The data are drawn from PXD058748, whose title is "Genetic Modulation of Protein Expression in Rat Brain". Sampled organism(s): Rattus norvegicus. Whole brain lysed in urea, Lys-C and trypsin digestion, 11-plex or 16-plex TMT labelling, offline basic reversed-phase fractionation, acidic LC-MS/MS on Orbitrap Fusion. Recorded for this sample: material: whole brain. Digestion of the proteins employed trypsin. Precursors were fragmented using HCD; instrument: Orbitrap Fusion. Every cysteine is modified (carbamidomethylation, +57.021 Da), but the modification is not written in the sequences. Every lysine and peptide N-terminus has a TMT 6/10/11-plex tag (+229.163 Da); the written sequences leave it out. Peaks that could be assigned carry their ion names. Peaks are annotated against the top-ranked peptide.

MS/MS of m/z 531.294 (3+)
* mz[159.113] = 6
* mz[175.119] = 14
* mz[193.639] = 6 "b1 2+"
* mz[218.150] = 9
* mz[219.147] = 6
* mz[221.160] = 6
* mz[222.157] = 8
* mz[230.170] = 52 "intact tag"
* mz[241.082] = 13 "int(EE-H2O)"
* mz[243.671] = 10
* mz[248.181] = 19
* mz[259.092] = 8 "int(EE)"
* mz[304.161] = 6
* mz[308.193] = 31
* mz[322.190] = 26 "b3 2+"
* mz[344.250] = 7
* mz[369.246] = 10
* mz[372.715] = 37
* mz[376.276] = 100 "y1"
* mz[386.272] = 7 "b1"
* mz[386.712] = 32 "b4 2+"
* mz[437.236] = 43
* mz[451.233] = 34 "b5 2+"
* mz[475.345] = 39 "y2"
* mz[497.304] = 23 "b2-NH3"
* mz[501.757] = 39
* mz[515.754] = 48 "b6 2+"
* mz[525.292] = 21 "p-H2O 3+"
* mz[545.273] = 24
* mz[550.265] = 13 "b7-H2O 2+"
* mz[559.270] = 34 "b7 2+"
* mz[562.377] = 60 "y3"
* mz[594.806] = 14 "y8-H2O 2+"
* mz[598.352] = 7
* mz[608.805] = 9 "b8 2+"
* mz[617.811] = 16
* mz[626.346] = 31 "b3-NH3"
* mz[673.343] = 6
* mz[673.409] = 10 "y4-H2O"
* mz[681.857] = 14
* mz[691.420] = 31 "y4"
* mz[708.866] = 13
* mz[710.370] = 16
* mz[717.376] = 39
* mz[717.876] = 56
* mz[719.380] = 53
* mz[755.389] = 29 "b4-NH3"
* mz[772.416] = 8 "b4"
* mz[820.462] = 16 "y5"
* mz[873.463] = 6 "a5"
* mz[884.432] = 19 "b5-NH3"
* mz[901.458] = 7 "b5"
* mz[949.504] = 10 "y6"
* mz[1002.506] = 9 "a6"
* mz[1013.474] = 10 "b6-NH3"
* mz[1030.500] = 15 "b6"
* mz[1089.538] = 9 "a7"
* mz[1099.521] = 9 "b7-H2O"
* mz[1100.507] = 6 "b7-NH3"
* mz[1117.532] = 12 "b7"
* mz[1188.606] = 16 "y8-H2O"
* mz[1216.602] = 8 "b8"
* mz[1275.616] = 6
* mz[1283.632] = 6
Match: RQEEEESVK (confident, 99%)
Modified residues: only the fixed ones
Chemical formula: C61[13C]8H116N16[15N]2O24
Matched intensity: 61%
Protein's organism: Rattus norvegicus
Measured neutral mass: 1590.860 Da